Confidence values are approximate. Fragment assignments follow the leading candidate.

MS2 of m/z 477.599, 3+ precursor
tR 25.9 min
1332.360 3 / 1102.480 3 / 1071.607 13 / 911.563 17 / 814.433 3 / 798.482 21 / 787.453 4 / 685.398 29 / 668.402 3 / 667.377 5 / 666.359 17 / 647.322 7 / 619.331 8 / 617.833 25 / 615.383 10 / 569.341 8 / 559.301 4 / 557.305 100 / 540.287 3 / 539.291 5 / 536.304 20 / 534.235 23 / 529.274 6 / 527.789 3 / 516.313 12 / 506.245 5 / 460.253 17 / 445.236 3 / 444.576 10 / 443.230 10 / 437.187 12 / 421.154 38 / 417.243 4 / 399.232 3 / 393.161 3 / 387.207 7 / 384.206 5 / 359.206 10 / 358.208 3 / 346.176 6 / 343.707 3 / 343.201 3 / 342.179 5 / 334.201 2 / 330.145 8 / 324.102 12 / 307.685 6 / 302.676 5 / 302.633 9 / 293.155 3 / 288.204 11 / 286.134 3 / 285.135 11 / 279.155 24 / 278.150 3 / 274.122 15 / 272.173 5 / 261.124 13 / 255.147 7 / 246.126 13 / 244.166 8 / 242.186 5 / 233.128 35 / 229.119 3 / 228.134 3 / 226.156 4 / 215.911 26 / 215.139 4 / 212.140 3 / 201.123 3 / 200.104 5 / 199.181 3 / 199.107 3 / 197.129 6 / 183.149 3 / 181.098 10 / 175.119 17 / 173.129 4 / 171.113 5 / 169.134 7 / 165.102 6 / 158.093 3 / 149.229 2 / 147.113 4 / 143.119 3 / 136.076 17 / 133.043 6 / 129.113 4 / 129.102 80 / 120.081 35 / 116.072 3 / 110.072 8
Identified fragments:
175.119: y1
272.173: y2
359.206: y3
460.253: y4
557.305: y5
279.155: y5++
685.398: y6
343.201: y6++
798.482: y7
911.563: y8
1071.607: y9
536.304: y9++
617.833: y10++
666.359: y11++
444.576: y11+++
197.129: b2
158.093: y1-NH3
255.147: y2-NH3
443.230: y4-NH3
539.291: y5-H2O
540.287: y5-NH3
667.377: y6-H2O
334.201: y6-H2O++
342.179: b3-H2O
527.789: b9-H2O++
169.134: a2
171.113: int(PT-CO)
181.098: int(PT-H2O)
199.107: int(PT)
226.156: int(KP)
233.128: int(PY-CO)
242.186: int(LK)
246.126: int(C(+57.02)L-CO)
261.124: int(PY)
274.122: int(C(+57.02)L)
324.102: int(YC(+57.02))
387.207: int(C(+57.02)LL)
421.154: int(PYC(+57.02))
437.187: int(YC(+57.02)L)
534.235: int(PYC(+57.02)L)
647.322: int(PYC(+57.02)LL)
129.113: imm(R)
133.043: imm(C(cam))
136.076: imm(Y)
Assignment: VPYC(+57.02)LLKPTSPR (confidence 99%)
Modifications: carbamidomethylation on C4
Calculated mass: 1429.7752 Da
Share of listed intensity explained: 63%
Bonds covered: 11 of 11
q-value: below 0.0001
Species: Echinococcus multilocularis
Precursor neutral mass: 1429.775 Da

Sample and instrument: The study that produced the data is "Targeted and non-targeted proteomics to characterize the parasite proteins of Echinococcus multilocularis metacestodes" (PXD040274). Organism: Echinococcus multilocularis. The sample: material: metacestode vesicle tissue; method: nanoLC C18, Q Exactive, data-dependent label-free. Peptides were generated by digestion with trypsin. Fragmentation used: HCD.